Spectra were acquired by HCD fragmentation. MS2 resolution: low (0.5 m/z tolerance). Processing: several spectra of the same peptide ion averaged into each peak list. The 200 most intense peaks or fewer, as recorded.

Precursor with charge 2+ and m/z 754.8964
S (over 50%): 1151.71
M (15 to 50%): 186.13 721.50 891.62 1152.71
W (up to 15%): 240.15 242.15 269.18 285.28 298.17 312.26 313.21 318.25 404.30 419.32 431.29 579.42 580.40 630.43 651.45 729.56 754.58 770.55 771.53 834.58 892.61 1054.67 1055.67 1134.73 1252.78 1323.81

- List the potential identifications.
  ANATPYGLAAGVFTR
Confidence: 99%
Alternatives: none close

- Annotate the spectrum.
  186.13: b_2; 240.15: b_3-17; 579.42: y_5; 580.40: y_5 13C; 721.50: y_7; 770.55: b_8-18; 834.58: y_8; 891.62: y_9; 892.61: y_9 13C; 1054.67: y_10; 1055.67: y_10 13C; 1134.73: y_11-17; 1151.71: y_11; 1152.71: y_11 13C; 1252.78: y_12; 1323.81: y_13